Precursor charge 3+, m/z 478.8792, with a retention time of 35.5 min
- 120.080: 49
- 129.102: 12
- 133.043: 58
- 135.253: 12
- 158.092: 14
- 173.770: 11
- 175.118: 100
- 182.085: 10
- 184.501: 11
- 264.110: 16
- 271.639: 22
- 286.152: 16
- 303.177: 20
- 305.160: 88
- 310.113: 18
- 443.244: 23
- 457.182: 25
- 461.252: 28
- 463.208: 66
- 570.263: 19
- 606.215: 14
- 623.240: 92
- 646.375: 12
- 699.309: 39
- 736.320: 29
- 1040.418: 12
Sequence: [Formyl]-GSHFIELC[Carbamidomethyl]C[Carbamidomethyl]QR (favoured, 65%) or GS[Formyl]HFIELC[Carbamidomethyl]C[Carbamidomethyl]QR (outside chance, 25%)
Taxon: Legionella pneumophila | Measured neutral mass: 1433.616 Da
What each peak is for the first candidate: 175.118 is y1, 303.177 is y2, 463.208 is y3, 623.240 is y4, 736.320 is y5, 310.113 is b3, 457.182 is b4, 570.263 is b5, 699.309 is b6, 158.092 is y1-17, 286.152 is y2-17, 606.215 is y4-17, 120.080 is immonium F, 133.043 is immonium C(cam)

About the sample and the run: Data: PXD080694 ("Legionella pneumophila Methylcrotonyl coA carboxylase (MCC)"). The study covers Legionella pneumophila subsp. pneumophila and Legionella pneumophila subsp. pneumophila str. Philadelphia 1. Experimental condition: strain: Philadelphia 1 (ATCC 33152); extract: StrepXT affinity purification, SDS-PAGE gel band. Enzyme: trypsin. The mass spectrometer was Orbitrap Exploris 240.